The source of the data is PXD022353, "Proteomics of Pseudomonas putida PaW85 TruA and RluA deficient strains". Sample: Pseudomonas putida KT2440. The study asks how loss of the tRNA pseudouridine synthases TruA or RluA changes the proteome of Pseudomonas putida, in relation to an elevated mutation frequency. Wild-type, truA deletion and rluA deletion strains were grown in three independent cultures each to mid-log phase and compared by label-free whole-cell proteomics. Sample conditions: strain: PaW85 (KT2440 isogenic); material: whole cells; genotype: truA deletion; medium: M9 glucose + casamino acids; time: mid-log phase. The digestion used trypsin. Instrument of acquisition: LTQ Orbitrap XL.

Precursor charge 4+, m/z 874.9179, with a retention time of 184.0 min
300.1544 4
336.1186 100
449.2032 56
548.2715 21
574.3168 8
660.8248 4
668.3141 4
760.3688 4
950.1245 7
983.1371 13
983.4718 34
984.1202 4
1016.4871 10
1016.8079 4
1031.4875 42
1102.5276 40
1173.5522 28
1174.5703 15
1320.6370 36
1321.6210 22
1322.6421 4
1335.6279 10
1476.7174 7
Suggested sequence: DGYLVVSGSREGNATATNVEGVFAAGDVADHVYR (fairly confident)
PTMs: none; Elemental formula: C150H230N44O53; Theoretical neutral mass: 3495.6655 Da; Precursor mass error: -6.6 ppm; Intensity explained: 72%; Source protein: Thioredoxin reductase (BGP80_07235, A0A2S3W9Z6); Protein positions: 259-292; Precursor neutral mass: 3495.642 Da; Order not shown by the fragments: D1-Y3, V6-E20, G21-V22, G26-V28, A29-D30, H31-R34
Interpreted peaks:
- y4, 574.32
- y6, 760.37
- y9, 1031.49
- y10, 1102.53
- y11, 1173.55
- y12, 1320.64
- y12^2+, 660.82
- y14, 1476.72
- b3, 336.12
- b4, 449.20
- b5, 548.27